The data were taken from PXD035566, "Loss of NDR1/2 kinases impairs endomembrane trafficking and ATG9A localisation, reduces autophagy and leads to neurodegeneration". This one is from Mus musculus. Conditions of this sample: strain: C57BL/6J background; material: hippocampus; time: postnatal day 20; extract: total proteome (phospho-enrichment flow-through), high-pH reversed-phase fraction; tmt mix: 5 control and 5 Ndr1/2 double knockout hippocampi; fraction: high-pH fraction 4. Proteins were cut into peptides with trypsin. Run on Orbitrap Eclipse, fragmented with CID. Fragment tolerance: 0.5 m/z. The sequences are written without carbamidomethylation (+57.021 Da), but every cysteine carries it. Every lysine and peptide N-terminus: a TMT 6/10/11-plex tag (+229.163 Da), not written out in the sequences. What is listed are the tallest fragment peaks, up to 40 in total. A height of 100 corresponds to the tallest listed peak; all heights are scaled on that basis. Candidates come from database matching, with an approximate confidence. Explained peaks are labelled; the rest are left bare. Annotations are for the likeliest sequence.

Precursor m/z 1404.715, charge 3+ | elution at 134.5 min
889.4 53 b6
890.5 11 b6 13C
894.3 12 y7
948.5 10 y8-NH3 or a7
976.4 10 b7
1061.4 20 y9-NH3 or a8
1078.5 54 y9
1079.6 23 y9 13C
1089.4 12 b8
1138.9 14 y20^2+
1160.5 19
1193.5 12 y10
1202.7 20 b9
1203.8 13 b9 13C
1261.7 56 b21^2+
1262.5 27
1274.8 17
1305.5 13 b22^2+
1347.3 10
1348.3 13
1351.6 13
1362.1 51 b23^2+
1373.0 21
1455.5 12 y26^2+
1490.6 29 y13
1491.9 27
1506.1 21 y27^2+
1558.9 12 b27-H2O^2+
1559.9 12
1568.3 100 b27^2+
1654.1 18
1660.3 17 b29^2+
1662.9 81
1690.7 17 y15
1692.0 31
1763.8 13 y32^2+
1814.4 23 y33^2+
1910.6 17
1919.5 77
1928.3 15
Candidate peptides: {"ENITSDSLLTTNMASENTVRDSLPSLDLASATSGDK": "90%"}
Matched intensity: 61% | Cleavages seen: 14 of 35